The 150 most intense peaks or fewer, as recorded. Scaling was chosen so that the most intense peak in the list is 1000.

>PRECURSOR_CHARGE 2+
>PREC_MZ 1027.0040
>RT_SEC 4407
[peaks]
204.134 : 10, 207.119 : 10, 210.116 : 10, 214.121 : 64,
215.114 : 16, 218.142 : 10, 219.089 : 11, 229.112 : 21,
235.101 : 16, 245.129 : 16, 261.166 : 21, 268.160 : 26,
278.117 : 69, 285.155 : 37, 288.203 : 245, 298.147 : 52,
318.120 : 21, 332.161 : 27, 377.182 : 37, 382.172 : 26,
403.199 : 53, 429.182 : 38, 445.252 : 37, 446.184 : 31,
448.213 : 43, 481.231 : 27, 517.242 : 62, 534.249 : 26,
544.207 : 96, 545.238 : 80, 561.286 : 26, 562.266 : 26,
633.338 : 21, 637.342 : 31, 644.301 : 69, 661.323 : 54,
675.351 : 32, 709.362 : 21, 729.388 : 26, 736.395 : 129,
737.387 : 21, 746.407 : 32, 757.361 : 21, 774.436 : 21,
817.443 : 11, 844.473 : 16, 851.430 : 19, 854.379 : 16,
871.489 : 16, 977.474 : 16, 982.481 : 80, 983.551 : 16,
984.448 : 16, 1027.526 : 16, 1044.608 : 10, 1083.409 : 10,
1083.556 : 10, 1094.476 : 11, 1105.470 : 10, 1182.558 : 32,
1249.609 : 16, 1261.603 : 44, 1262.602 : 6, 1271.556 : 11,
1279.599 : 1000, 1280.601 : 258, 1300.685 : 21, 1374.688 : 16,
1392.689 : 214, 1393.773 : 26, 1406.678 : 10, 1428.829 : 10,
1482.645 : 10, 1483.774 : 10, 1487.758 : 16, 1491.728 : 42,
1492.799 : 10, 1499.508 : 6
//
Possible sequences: {"GGVAYNVIPAEMDVSFDLR": "almost certain, 99%"}
Calculated mass: 2051.9986 Da
Intensity explained: 71%
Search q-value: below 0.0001
Observed mass: 2051.993 Da
Fragment annotation: 214.121 b(3) | 285.155 b(4) | 288.203 y(2) | 377.182 YNV internal | 429.182 PAEM internal | 448.213 b(5) | 544.207 PAEMD internal | 545.238 b(6)-NH3 | 562.266 b(6) | 633.338 a(7) | 637.342 y(5) | 644.301 b(7)-NH3 | 661.323 b(7) | 736.395 y(6) | 737.387 y(13)-H2O++ | 851.430 y(7) | 982.481 y(8) | 1094.476 y(9)-NH3 | 1182.558 y(10) | 1261.603 y(11)-H2O | 1262.602 y(11)-H2O iso1 | 1279.599 y(11) | 1280.601 y(11) iso1 | 1374.688 y(12)-H2O | 1392.689 y(12) | 1491.728 y(13)

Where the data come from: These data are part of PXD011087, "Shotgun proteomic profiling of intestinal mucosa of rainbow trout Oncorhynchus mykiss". Organism(s): Oncorhynchus mykiss. The proteins had been digested by trypsin. Instrument used: TripleTOF 5600.